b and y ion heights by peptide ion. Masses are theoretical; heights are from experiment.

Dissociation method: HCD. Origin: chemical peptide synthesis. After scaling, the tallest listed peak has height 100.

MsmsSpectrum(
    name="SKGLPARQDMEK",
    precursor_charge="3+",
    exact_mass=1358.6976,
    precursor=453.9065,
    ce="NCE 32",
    m_z=[147.113,216.134,273.156,276.155,386.240,407.196,477.262,487.740,544.282,572.793,636.840,877.420,974.472],
    int=[38,18,5,10,6,16,6,100,4,98,2,3,29],
    ion=["y1","b2","b3","y2","b4","y3","b9 2+","y8 2+","y9 2+","y10 2+","y11 2+","y7","y8"]
)

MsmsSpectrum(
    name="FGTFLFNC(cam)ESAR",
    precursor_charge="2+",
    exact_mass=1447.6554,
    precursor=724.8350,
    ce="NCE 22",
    m_z=[175.119,205.097,246.156,306.145,333.188,442.190,453.213,462.231,498.732,566.297,572.266,622.261,622.790,651.301,713.366,736.304,827.409,883.373,987.439,996.457,1116.482,1143.525,1203.514,1244.573,1274.551,1301.594],
    int=[4,6,4,19,9,1,10,7,4,22,13,16,15,5,9,52,2,100,1,46,2,15,1,2,1,3],
    ion=["y1","b2","y2","b3","y3","y7 2+","b4","y4","y8 2+","b5","y9 2+","y5","y10 2+","y11 2+","b6","y6","b7","y7","b8","y8","b9","y9","b10","y10","b11","y11"]
)

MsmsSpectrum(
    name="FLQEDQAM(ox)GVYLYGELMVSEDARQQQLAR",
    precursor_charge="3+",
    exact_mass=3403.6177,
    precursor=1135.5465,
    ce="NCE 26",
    m_z=[175.119,261.160,389.218,485.781,518.261,633.288,651.331,700.866,761.346,766.386,822.928,832.384,887.449,915.960,970.554,979.419,997.492,1054.034,1135.565,1185.099,1213.610,1214.624,1287.128,1322.646,1386.676,1444.189,1508.711,1572.740],
    int=[1,5,8,3,4,4,4,1,3,4,3,5,1,13,3,1,13,12,100,7,35,13,24,23,11,15,18,5],
    ion=["y1","b2","b3","y8 2+","b4","b5","y11 2+","y12 2+","b6","y13 2+","y14 2+","b7","y15 2+","y16 2+","y8","b8","y17 2+","y18 2+","y19 2+","y20 2+","y21 2+","y10","y22 2+","y23 2+","y24 2+","y25 2+","y26 2+","y27 2+"]
)

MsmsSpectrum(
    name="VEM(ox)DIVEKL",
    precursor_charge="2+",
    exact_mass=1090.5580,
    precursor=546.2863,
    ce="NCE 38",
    m_z=[132.102,229.118,260.197,376.154,389.239,432.231,488.308,491.181,601.392,604.265,716.419,863.454,992.497],
    int=[13,97,100,88,40,2,44,35,16,17,19,12,6],
    ion=["y1","b2","y2","b3","y3","y7 2+","y4","b4","y5","b5","y6","y7","y8"]
)

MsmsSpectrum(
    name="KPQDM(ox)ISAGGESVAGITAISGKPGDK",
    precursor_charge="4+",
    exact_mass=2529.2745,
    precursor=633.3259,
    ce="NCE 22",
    m_z=[147.113,226.155,308.642,365.184,408.700,416.214,444.218,467.596,472.729,487.269,501.240,543.811,548.625,565.761,572.322,601.315,601.330,607.841,609.277,616.276,657.375,658.811,688.362,694.330,700.891,729.360,765.412,779.383,793.923,801.446,816.392,822.434,857.952,887.429,901.468,944.451,1001.472],
    int=[5,4,9,7,37,7,16,4,15,5,12,4,10,25,57,10,10,74,18,29,27,4,8,6,75,32,23,6,38,6,15,100,69,14,22,7,4],
    ion=["y1","b2","b5 2+","b6 2+","b7 2+","y4","b8 2+","y15 3+","b9 2+","y10 2+","b10 2+","y11 2+","y18 3+","b11 2+","y12 2+","y20 3+","y6","y13 2+","b12 2+","b5","y14 2+","b13 2+","y7","b14 2+","y15 2+","b6","y16 2+","b16 2+","y17 2+","y8","b7","y18 2+","y19 2+","b8","y20 2+","b9","b10"]
)

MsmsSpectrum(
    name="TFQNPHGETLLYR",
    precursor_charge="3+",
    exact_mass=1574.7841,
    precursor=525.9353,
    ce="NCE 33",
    m_z=[175.119,249.123,338.182,451.266,494.764,543.291,600.312,619.812,664.341,737.875,794.441,851.462,988.521,1085.574],
    int=[55,30,13,13,100,80,24,9,50,29,13,54,13,31],
    ion=["y1","b2","y2","y3","y8 2+","y9 2+","y10 2+","b11 2+","y11 2+","y12 2+","y6","y7","y8","y9"]
)

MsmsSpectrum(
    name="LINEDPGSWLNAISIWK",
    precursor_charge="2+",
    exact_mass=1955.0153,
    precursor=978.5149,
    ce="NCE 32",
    m_z=[147.113,227.175,333.192,341.218,470.261,533.308,585.288,686.375,717.429,831.472,944.556,1217.668,1371.742,1486.769],
    int=[36,44,59,62,15,66,19,47,30,20,19,29,100,15],
    ion=["y1","b2","y2","b3","b4","y4","b5","y12 2+","y6","y7","y8","y10","y12","y13"]
)

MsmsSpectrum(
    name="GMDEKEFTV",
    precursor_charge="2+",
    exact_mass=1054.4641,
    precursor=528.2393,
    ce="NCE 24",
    m_z=[118.086,189.069,219.134,304.096,433.139,434.208,469.700,499.729,623.340,690.276,752.383,837.345,867.409,938.392],
    int=[45,32,32,11,5,5,11,4,14,8,15,35,100,45],
    ion=["y1","b2","y2","b3","b4","y7 2+","b8 2+","y8 2+","y5","b6","y6","b7","y7","b8"]
)

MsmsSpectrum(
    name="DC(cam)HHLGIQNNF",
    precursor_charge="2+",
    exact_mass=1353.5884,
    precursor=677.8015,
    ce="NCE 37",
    m_z=[166.086,276.065,280.129,332.137,360.648,413.124,417.190,481.219,538.241,550.183,663.267,720.288,833.372,942.479,961.431,1075.474],
    int=[32,6,15,3,36,57,21,34,20,100,52,100,54,3,18,10],
    ion=["y1","b2","y2","b5 2+","b6 2+","b3","b7 2+","b8 2+","b9 2+","b4","b5","b6","b7","y8","b8","b9"]
)

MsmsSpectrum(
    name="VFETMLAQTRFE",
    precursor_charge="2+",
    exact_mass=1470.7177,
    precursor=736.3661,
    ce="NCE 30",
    m_z=[148.060,247.144,295.129,376.187,376.190,451.230,477.234,552.278,608.275,680.336,721.359,751.373,792.396,864.457,995.498,1096.546,1177.603,1225.588,1372.657],
    int=[11,62,17,21,21,15,15,34,7,46,4,100,3,85,42,53,9,56,7],
    ion=["y1","b2","y2","b3","y6 2+","y3","b4","y4","b5","y5","b6","y6","b7","y7","y8","y9","b10","y10","y11"]
)